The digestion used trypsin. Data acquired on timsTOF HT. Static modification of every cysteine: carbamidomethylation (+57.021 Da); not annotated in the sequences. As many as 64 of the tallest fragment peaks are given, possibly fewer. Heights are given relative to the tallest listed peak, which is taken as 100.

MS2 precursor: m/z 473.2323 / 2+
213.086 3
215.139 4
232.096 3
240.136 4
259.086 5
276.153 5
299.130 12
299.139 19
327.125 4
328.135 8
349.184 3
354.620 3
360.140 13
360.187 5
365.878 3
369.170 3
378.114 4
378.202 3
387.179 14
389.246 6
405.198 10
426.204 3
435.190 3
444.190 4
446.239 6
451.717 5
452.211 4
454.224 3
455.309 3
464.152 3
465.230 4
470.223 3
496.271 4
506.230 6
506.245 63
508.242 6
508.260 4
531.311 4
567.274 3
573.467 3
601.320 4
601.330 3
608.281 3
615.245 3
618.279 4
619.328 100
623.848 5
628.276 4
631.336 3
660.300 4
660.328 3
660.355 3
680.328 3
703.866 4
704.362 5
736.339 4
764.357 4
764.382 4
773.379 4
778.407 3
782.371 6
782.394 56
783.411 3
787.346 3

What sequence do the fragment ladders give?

The precursor has m/z 473.2323 and charge 2+, which gives a neutral mass of 944.450 Da.

Beginning at water plus a proton (19.018), read the y ions from the C-terminus:
y2 276.153: +257.135 = tentatively A + W, or E + K, or R + T, order unknown
y3 405.198: +129.045 = E
y4 506.245: +101.047 = T
y5 619.328: +113.083 = L/I
y6 782.394: +163.066 = Y
Final y -> MH+: 163.06 = Y

These singly charged ions give only part of the sequence: YYLTE<257.135>. Read L as L or I.

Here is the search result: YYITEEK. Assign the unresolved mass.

EK accounts for the 257.135 gap (calc. 257.138).
The whole peptide comes to 944.449 Da, against 944.450 measured.

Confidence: very strong, 99%
Peak identities:
int IT: 215.139
y2: 276.153
a2: 299.139
int TEE: 360.140
int YIT: 378.202
y3: 405.198
y4: 506.245
y5-H2O: 601.320
y5: 619.328
y6-H2O: 764.382
y6: 782.394